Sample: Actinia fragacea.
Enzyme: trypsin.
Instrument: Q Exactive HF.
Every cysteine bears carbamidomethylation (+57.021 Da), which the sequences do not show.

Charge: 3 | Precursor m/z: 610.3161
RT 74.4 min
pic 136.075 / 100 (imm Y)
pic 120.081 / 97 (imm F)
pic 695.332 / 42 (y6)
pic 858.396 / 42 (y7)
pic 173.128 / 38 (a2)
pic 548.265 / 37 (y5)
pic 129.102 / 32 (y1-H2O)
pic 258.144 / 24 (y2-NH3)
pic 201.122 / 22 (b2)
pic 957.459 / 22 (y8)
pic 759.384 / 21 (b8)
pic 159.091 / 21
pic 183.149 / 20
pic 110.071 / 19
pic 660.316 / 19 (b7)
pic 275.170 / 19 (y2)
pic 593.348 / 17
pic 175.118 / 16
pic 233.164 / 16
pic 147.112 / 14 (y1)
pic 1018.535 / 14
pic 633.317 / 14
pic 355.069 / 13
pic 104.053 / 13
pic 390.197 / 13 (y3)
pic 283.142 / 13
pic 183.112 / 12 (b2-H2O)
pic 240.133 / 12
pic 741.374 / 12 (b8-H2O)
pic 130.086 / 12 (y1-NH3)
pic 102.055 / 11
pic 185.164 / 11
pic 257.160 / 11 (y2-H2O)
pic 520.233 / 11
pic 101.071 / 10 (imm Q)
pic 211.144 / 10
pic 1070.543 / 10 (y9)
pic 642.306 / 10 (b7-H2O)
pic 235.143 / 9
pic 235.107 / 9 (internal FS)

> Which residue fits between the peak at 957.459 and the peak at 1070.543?
The spacing comes out at 113.084. That corresponds to leucine or isoleucine (L/I), residue mass 113.084.

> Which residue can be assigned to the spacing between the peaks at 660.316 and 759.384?
Observed difference: 99.068. Matching residue: valine (V). Residue mass: 99.068.

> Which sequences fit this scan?
VTSGLSDVIVYFSADQK
Reliability: 99%

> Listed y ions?
y1, y2, y3, y5, y6, y7, y8 and y9.

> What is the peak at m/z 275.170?
For m/z 275.170, the assignment is y2: the last 2 residues (QK), charge 1+.